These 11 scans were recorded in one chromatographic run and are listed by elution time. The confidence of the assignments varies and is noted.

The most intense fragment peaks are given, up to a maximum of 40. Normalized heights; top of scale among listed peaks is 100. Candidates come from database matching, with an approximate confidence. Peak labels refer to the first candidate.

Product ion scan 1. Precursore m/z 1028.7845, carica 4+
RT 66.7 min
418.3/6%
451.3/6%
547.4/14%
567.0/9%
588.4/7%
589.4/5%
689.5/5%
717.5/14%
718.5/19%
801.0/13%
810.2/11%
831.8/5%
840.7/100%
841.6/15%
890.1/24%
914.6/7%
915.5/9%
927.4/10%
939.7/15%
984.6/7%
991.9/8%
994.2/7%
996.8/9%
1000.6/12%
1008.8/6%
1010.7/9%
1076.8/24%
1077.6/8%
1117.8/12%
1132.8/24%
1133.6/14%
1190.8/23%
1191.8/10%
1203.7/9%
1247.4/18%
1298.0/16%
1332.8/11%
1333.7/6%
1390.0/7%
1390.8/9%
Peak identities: 451.3 -> y1, 588.4 -> y2, 840.7 -> y12++, 890.1 -> y13++, 939.7 -> y14++, 1076.8 -> y16++, 718.5 -> y16+++, 1190.8 -> y18++, 1247.4 -> y19++, 1298.0 -> y20++, 927.4 -> y22+++, 994.2 -> y24+++, 418.3 -> b1, 547.4 -> b2, 1132.8 -> b8, 567.0 -> b8++, 1203.7 -> b9, 1332.8 -> b10, 810.2 -> b13++, 1117.8 -> b18++, 1133.6 -> b8 13C, 1333.7 -> b10 13C
Leading candidate: [TMTpro]-IEPSSSQVAEGQTLDLNC[Carbamidomethyl]VVPGQSHAQVTWHK[TMTpro] selected as M+1, toss-up, 50%; alternatively [TMTpro]-IEPSSSQVAEGQTLDLN[Deamidated]C[Carbamidomethyl]VVPGQSHAQVTWHK[TMTpro], long shot, 30%; alternatively other, long shot, 20%
The 1 Da shift has two readings: isotope or deamidation.
Precursor neutral mass: 4111.109 Da (M+1 peak)

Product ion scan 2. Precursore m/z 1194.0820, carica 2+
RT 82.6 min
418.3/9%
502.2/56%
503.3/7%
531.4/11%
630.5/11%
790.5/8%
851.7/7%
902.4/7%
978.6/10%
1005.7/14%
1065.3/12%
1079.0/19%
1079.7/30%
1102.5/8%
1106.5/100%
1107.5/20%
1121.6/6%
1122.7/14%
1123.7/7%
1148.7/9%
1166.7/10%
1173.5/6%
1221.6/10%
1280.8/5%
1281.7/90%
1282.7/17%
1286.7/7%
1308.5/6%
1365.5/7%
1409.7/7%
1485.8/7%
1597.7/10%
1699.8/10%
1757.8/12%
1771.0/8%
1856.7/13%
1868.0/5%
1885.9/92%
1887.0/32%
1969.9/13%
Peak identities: 502.2 -> y4, 902.4 -> y8, 1106.5 -> y10, 1221.6 -> y11, 1308.5 -> y12, 1409.7 -> y13, 1597.7 -> y15, 1757.8 -> y16, 1856.7 -> y17, 1969.9 -> y18, 418.3 -> b1, 531.4 -> b2, 630.5 -> b3, 790.5 -> b4, 978.6 -> b6, 1079.7 -> b7, 1166.7 -> b8, 1281.7 -> b9, 1485.8 -> b11, 1699.8 -> b13, 1771.0 -> b14, 1885.9 -> b15, 1148.7 -> b8-H2O, 1868.0 -> b15-H2O, 503.3 -> y4 13C, 1107.5 -> y10 13C, 1282.7 -> b9 13C, 1887.0 -> b15 13C
Leading candidate: [TMTpro]-LIVC[Carbamidomethyl]GMTSN[Deamidated]GFTIADPDDR, near certain, 98%
Molecular formula: C95[13C]7H164N24[15N]2O35S2; Calculated monoisotopic mass: 2386.1469 Da; Error: +1.1 ppm; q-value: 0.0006; Precursor neutral mass: 2386.149 Da; Order not fixed by the main ion series: G5-M6, G10-F11, T12-I13, P16-R19

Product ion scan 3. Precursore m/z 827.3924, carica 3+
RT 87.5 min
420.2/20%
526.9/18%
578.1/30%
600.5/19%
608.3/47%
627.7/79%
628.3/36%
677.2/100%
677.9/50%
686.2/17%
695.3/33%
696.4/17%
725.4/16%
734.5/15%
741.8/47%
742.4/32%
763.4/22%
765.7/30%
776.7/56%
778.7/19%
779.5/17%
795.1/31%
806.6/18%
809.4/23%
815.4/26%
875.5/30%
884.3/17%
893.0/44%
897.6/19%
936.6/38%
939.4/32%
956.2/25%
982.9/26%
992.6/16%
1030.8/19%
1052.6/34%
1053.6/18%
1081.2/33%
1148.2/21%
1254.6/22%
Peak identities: 420.2 -> y4, 608.3 -> y6, 695.3 -> y7, 725.4 -> b4, 939.4 -> b6, 1052.6 -> b7, 526.9 -> b7++, 600.5 -> b8++, 686.2 -> b10++, 778.7 -> b12++, 893.0 -> b14++, 936.6 -> b15++, 1030.8 -> b17++, 1081.2 -> b18++, 806.6 -> b5-H2O, 734.5 -> b11-H2O++, 956.2 -> b16-H2O++, 696.4 -> y7 13C, 1053.6 -> b7 13C
Leading candidate: [TMTpro]-TMGMVDIFNGDADLSGMTGSR selected as M+1, very likely, 90%
Molecular formula: C96[13C]7H168N26[15N]2O36S3; Calculated monoisotopic mass: 2478.1514 Da; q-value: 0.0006; Precursor neutral mass: 2479.155 Da (M+1 peak); Order not fixed by the main ion series: T1-M4, V5-D6, N9-G10, D11-A12, D13-L14, G16-M17, G19-R21

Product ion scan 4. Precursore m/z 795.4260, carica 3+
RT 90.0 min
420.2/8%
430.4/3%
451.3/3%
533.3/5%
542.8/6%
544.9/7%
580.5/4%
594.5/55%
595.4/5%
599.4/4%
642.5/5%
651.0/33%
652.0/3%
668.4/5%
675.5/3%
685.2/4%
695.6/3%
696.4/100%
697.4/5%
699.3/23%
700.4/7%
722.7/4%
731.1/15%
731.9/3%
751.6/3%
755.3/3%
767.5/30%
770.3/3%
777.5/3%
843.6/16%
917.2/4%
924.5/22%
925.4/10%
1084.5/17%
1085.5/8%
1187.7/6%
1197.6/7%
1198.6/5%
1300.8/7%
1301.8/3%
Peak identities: 699.3 -> y6, 770.3 -> y7, 924.5 -> y9, 1084.5 -> y10, 542.8 -> y10++, 1197.6 -> y11, 599.4 -> y11++, 675.5 -> b4, 1187.7 -> b9, 594.5 -> b9++, 1300.8 -> b10, 651.0 -> b10++, 731.1 -> b11++, 843.6 -> b14++, 700.4 -> y6 13C, 925.4 -> y9 13C, 1085.5 -> y10 13C, 1198.6 -> y11 13C, 1301.8 -> b10 13C
Leading candidate: [TMTpro]-GTVLLADNVIC[Carbamidomethyl]PGAPDFLAH, very likely, 90%
Molecular formula: C101[13C]7H171N25[15N]2O31S; Calculated monoisotopic mass: 2383.2531 Da; Error: +1.3 ppm; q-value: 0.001; Precursor neutral mass: 2383.256 Da; Order not fixed by the main ion series: G1-L4, L5-V9, P12-G13, P15-H20

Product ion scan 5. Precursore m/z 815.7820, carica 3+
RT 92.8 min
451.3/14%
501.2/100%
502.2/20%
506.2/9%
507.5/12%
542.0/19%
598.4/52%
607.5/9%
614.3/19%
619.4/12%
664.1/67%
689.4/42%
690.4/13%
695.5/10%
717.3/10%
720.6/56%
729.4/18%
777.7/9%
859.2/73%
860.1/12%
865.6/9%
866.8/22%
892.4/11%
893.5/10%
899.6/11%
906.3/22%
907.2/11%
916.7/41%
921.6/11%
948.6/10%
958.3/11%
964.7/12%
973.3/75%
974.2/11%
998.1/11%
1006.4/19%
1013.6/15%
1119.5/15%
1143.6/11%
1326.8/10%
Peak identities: 501.2 -> y4, 614.3 -> y5, 729.4 -> y6, 892.4 -> y7, 1006.4 -> y8, 1119.5 -> y9, 717.3 -> y12++, 689.4 -> b4, 1013.6 -> b7, 507.5 -> b7++, 607.5 -> b9++, 1326.8 -> b10, 664.1 -> b10++, 720.6 -> b11++, 777.7 -> b12++, 859.2 -> b13++, 916.7 -> b14++, 973.3 -> b15++, 598.4 -> b9-H2O++, 502.2 -> y4 13C, 690.4 -> b4 13C
Leading candidate: [TMTpro]-GLDVPQVSLIINYDLPNN[Deamidated]R, toss-up, 60%; alternatively [TMTpro]-GLDVPQVSLIINYDLPN[Deamidated]NR, long shot, 25%; alternatively other, long shot, 15%
The peaks do not settle the modification site.
Precursor neutral mass: 2444.324 Da

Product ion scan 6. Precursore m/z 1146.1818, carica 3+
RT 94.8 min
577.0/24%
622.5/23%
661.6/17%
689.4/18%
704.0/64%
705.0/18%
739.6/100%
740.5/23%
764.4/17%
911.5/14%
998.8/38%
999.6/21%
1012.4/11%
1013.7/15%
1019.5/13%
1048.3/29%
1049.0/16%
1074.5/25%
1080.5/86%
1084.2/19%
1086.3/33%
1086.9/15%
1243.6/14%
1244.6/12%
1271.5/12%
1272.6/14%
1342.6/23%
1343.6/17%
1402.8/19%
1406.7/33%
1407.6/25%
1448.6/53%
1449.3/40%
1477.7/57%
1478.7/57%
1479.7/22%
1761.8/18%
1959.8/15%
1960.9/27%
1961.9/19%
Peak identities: 1271.5 -> y11, 1342.6 -> y12, 1959.8 -> y18, 764.4 -> b4, 911.5 -> b5, 1012.4 -> b6, 1243.6 -> b8, 622.5 -> b8++, 1406.7 -> b9, 704.0 -> b9++, 1477.7 -> b10, 739.6 -> b10++, 998.8 -> b15++, 1048.3 -> b16++, 1448.6 -> b24++, 1074.5 -> b17-H2O++, 1244.6 -> b8 13C, 1343.6 -> y12 13C, 1407.6 -> b9 13C, 1478.7 -> b10 13C
Leading candidate: [TMTpro]-SSWVM[Oxidation]TC[Carbamidomethyl]AYAPSGNYVAC[Carbamidomethyl]GGLDNIC[Carbamidomethyl]SIY, very likely, 90%
Molecular formula: C142[13C]7H223N35[15N]2O48S4; Calculated monoisotopic mass: 3435.5205 Da; Error: +0.9 ppm; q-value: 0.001; Precursor neutral mass: 3435.524 Da; Order not fixed by the main ion series: S1-V4, C7-A8, P11-Y15, C18-I24, C25-Y28

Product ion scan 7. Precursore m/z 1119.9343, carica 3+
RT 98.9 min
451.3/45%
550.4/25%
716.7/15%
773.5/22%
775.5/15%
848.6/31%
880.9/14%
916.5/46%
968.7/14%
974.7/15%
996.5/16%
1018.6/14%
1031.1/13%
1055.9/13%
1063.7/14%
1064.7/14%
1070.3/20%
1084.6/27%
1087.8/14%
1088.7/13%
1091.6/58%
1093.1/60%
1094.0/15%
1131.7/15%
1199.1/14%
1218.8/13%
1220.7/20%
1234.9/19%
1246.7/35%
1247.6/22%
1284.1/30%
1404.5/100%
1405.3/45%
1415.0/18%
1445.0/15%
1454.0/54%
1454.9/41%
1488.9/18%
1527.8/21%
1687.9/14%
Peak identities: 451.3 -> y1, 550.4 -> y2, 848.6 -> y5, 1055.9 -> y16++, 1018.6 -> b7, 1131.7 -> b8, 1246.7 -> b9, 1687.9 -> b13, 1284.1 -> b21++, 1404.5 -> b23++, 1454.0 -> b24++, 773.5 -> y4-H2O, 1445.0 -> b24-H2O++, 996.5 -> b16-H2O++ or b16-NH3++, 1247.6 -> b9 13C
Leading candidate: [TMTpro]-TVTLQGNLDPC[Carbamidomethyl]ALYASEEEIGQLVK[TMTpro] selected as M+1, very likely, 85%; alternatively other, long shot, 15%
Molecular formula: C135[13C]14H244N32[15N]4O48S; Calculated monoisotopic mass: 3355.7831 Da; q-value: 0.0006; Precursor neutral mass: 3356.781 Da (M+1 peak); Order not fixed by the main ion series: T1-N7, P10-L13, Y14-I20, Q22-L23

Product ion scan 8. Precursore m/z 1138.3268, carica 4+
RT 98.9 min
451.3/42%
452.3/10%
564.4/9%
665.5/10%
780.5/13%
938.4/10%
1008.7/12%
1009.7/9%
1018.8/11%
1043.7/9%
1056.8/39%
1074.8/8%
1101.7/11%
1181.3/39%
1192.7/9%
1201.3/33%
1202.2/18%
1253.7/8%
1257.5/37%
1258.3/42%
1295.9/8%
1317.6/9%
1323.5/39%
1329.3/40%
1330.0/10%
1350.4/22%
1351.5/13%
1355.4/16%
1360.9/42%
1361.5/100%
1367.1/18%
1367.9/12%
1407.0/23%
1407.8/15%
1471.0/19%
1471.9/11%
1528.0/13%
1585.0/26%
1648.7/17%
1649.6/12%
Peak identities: 451.3 -> y1, 564.4 -> y2, 665.5 -> y3, 780.5 -> y4, 1008.7 -> y6, 1253.7 -> y8, 1074.8 -> y16++, 1043.7 -> b12++, 1201.3 -> b15++, 1350.4 -> b18++, 1407.0 -> b19++, 1471.0 -> b20++, 1528.0 -> b21++, 1648.7 -> b23++, 1257.5 -> y27+++ or b16++, 452.3 -> y1 13C, 1009.7 -> y6 13C
Leading candidate: [TMTpro]-MVDEDQEEEEDK[TMTpro]DSILGQIQNLQNMDLDTIK[TMTpro] selected as M+2, likely, 65%; alternatively [TMTpro]-MVDEDQEEEEDK[TMTpro]DSILGQIQN[Deamidated]LQNMDLDTIK[TMTpro] selected as M+1, long shot, 10%; alternatively other, long shot, 25%
The 1 Da shift has two readings: isotope or deamidation.
Precursor neutral mass: 4549.278 Da (M+2 peak)

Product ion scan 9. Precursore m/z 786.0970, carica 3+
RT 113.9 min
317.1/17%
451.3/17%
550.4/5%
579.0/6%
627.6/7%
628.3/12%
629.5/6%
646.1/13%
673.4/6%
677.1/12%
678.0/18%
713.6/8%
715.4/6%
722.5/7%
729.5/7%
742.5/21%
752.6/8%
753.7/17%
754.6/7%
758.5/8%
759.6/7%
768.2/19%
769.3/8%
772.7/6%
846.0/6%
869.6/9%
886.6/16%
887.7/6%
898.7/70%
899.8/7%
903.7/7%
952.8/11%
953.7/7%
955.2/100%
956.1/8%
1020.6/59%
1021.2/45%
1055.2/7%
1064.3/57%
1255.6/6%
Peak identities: 317.1 -> y3, 772.7 -> b4, 886.6 -> b5, 678.0 -> b9++, 713.6 -> b10++, 898.7 -> b13++, 955.2 -> b14++, 1020.6 -> b15++, 1064.3 -> b16++, 869.6 -> b5-NH3, 1055.2 -> b16-H2O++, 887.7 -> b5 13C
Leading candidate: [TMTpro]-LQLLNPEIEAEQILMSPN, toss-up, 60%; alternatively other, toss-up, 40%
Precursor neutral mass: 2355.269 Da

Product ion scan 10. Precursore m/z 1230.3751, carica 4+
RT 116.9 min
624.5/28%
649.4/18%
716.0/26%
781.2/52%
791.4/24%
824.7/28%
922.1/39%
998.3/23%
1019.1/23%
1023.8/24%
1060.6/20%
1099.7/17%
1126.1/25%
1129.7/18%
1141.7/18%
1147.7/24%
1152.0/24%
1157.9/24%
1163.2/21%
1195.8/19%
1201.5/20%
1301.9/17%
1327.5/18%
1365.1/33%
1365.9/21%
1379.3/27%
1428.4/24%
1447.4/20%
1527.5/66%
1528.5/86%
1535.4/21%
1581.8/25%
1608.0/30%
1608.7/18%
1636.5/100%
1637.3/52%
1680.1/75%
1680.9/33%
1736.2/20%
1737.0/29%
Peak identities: 1147.7 -> y7, 1023.8 -> y14++, 1201.5 -> y18++, 1301.9 -> y20++, 1527.5 -> y24++, 1019.1 -> y24+++, 1608.0 -> y25++, 1636.5 -> y26++, 1680.1 -> y27++, 1736.2 -> y28++, 1157.9 -> y28+++, 1195.8 -> y29+++, 649.4 -> b4, 781.2 -> b12++, 1129.7 -> y7-H2O, 1428.4 -> b25-H2O++, 1152.0 -> y17++ or y28-H2O+++
Leading candidate: [TMTpro]-GSLSVEEQLSLISGC[Carbamidomethyl]PNIQEAVEGAMHIQ[Deamidated]EC[Carbamidomethyl]VPEDLELK[TMTpro], long shot, 30%; alternatively [TMTpro]-GSLSVEEQLSLISGC[Carbamidomethyl]PNIQEAVEGAMHIQEC[Carbamidomethyl]VPEDLELK[TMTpro] selected as M+1, long shot, 30%; alternatively [TMTpro]-GSLSVEEQLSLISGC[Carbamidomethyl]PN[Deamidated]IQEAVEGAMHIQEC[Carbamidomethyl]VPEDLELK[TMTpro], long shot, 20%; alternatively other, long shot, 20%
Precursor neutral mass: 4917.471 Da

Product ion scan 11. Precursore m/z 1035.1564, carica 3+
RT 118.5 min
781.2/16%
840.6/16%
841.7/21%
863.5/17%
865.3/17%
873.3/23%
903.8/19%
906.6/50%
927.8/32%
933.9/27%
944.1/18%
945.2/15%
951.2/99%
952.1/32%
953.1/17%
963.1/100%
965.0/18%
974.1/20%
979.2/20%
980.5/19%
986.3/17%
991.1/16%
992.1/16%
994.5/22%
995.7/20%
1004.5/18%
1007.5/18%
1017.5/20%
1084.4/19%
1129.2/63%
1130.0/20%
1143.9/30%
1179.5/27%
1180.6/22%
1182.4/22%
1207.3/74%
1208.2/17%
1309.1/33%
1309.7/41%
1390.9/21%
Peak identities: 1179.5 -> y11, 865.3 -> b5, 906.6 -> b14++, 963.1 -> b15++, 1129.2 -> b18++, 1207.3 -> b20++, 1309.1 -> b22++, 1390.9 -> b23++, 994.5 -> y9 or b6, 1180.6 -> y11 13C
Leading candidate: [TMTpro]-MTEAQEDGQSTSELIGQFGVGFYSAF, toss-up, 60%; alternatively other, toss-up, 40%
Precursor neutral mass: 3102.447 Da

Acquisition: The biological source of the sample is Homo sapiens. Retina punches were lysed in SDS/TEAB by bead beating and sonication, then S-Trap trypsin digested and TMTpro 16-plex labelled. The mixture was split into 20 online high-pH fractions, then run on low-pH 140-min RP LC on an Orbitrap Eclipse with SPS-MS3. Recorded for this sample: material: retina (macular punch inferior to fovea); mixed in multiplex: post-mortem interval 12 h and 18 h, 7 donors; fraction: high pH fraction 27% acetonitrile. The sample was digested using trypsin. Run on Orbitrap Eclipse, fragmented with CID. The fragment scans are low resolution (about ±0.5 m/z).